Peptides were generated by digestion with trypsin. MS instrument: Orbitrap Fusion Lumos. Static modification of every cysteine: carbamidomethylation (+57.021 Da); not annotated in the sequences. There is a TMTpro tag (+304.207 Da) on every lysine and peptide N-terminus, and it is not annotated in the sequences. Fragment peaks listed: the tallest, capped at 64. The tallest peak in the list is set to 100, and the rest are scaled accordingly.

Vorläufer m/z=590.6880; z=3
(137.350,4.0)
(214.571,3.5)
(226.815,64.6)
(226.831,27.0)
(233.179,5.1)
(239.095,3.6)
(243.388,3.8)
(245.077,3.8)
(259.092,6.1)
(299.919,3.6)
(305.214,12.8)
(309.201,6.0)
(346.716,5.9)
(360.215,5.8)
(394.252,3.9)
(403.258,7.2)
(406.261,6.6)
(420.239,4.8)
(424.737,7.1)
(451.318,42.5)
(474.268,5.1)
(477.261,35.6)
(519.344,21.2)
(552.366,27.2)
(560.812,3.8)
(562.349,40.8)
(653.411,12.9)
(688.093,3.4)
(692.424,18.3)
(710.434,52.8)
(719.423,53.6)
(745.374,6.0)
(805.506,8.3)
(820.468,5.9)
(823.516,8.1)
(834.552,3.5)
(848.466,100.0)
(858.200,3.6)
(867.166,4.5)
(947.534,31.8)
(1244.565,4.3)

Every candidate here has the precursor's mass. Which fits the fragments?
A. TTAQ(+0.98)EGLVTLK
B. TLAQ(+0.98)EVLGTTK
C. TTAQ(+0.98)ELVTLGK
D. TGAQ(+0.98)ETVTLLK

B fits best. A count of matched b and y ions gives 2 for A, 10 for B, 2 for C and 2 for D.

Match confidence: 98%
Annotated peaks: {"internal Q(+0.98)E": 259.092, "cleaved tag": 305.214, "y4-H2O^2": 346.716, "y5-H2O^2": 403.258, "b1": 406.261, "y1": 451.318, "b2": 519.344, "y2": 552.366, "y3": 653.411, "y4-H2O": 692.424, "y4": 710.434, "b4": 719.423, "y5-H2O": 805.506, "a5": 820.468, "y5": 823.516, "b5": 848.466, "b6": 947.534}